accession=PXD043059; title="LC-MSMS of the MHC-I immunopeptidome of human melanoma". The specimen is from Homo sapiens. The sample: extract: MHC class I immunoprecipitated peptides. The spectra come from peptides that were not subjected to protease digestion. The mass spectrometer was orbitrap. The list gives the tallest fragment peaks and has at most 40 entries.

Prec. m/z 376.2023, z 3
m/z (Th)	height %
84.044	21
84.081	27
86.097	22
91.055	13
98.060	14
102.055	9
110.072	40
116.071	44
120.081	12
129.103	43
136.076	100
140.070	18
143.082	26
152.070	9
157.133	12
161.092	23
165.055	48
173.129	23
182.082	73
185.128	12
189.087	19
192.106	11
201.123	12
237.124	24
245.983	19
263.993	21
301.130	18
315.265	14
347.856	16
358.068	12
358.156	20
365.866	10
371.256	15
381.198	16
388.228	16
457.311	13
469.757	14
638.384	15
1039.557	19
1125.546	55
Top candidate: STYHKKTVY
Posterior probability: 99%
Mods: none
Intensity explained: 38%
Backbone bonds with an ion: 5 of 8
Protein: Gem-associated protein 5 (GEMIN5, Q8TEQ6)
Taxon: Homo sapiens
Neutral mass: 1125.585 Da
Annotated peaks: 84.081 immonium K-NH3; 110.072 immonium H; 136.076 immonium Y; 161.092 a2; 182.082 y1; 189.087 b2; 388.228 y6 2+; 457.311 int KKTV; 469.757 y7 2+; 638.384 y5; 1039.557 y8